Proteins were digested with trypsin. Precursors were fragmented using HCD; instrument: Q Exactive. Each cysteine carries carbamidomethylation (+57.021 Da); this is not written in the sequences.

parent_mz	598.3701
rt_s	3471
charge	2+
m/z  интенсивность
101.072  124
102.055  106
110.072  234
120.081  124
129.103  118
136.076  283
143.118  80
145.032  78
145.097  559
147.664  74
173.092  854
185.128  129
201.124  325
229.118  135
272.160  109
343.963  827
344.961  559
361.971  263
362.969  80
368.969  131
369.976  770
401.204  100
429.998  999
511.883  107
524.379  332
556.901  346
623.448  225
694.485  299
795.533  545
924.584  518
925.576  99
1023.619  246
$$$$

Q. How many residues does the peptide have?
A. 11 amino acid residues.

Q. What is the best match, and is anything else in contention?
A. TAVETAVLLLR(+10)
How sure: 99%

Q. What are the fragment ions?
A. {"185.128": "y1", "524.379": "y4", "623.448": "y5", "694.485": "y6", "795.533": "y7", "924.584": "y8", "173.092": "b2", "272.160": "b3", "401.204": "b4", "145.097": "a2", "102.055": "imm E"}

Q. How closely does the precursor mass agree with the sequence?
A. The theoretical value, m/z 598.3678, yields a relative error of +3.8 ppm.